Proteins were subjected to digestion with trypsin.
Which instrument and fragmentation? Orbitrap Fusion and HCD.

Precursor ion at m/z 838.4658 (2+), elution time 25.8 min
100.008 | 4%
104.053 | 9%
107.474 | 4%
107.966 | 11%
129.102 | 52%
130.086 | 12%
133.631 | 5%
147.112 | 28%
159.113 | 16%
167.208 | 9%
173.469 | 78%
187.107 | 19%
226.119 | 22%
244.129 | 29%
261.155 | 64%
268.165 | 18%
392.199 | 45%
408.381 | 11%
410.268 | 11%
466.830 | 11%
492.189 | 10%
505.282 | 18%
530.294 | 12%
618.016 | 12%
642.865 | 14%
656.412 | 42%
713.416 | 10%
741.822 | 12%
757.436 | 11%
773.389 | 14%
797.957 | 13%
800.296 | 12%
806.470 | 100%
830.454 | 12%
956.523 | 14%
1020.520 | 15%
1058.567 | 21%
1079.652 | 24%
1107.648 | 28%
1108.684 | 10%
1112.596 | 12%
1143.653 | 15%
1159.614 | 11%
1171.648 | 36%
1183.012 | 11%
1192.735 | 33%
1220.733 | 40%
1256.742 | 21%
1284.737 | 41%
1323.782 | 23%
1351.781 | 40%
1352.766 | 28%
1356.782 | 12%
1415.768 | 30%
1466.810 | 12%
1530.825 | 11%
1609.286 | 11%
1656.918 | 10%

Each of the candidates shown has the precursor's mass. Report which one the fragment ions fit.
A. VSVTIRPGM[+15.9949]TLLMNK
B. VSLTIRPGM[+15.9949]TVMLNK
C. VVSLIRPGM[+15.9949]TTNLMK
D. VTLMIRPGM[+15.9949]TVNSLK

The answer is A, VSVTIRPGM[+15.9949]TLLMNK. b and y ions with a match: 12 for A, 6 for B, 3 for C and 1 for D.

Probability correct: 98%
Fragment assignments:
147.112 y1 +K
261.155 y2 +N
392.199 y3 +M
505.282 y4 +L
1020.520 y9
187.107 b2 +VS
656.412 b6
1058.567 b10
1171.648 b11 +L
1284.737 b12 +L
642.865 b12 2+
1415.768 b13 +M
129.102 y1-H2O
130.086 y1-NH3
244.129 y2-NH3
956.523 y9-CH4SO
1159.614 y10-NH3
268.165 b3-H2O
1107.648 b11-CH4SO
1220.733 b12-CH4SO
1351.781 b13-CH4SO
159.113 a2
1143.653 a11
1256.742 a12
806.470 p-CH4SO 2+
104.053 imm. M